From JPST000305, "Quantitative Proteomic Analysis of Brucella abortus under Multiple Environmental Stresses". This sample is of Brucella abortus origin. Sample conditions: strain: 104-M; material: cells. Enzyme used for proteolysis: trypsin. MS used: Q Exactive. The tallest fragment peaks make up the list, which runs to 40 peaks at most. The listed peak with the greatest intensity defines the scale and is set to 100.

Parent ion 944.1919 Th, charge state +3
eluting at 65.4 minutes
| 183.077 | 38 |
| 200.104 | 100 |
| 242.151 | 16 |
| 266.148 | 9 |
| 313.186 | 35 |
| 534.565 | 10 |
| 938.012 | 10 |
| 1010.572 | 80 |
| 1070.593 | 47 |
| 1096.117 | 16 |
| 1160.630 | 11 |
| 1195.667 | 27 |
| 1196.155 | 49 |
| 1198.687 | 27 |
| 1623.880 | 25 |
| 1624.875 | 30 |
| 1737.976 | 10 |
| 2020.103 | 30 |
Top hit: AQLQAEGIPSVIYYVKPLHLQTAYK - 90%
Modified residues: none; Formula: C133H208N32O36; Mass error: +3.9 ppm; Share of listed intensity explained: 80%; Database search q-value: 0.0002; Source protein: DegT/DnrJ/EryC1/StrS family protein (BruAb1_1588, Q57BS1); Location: 302-326; Protein's organism: Brucella abortus; Order not fixed by the main ion series: A1-Q2, A5-I8, P9-I12, Y13-V15, P17-K25
Fragment ions: b2-NH3 183.08, b2 200.10, internal QL 242.15, b3 313.19, y17 2+ 1010.57, y9 1070.59, y21 2+ 1195.67, y10 1198.69, y13 1623.88, y13 13C 1624.88, y17 2020.10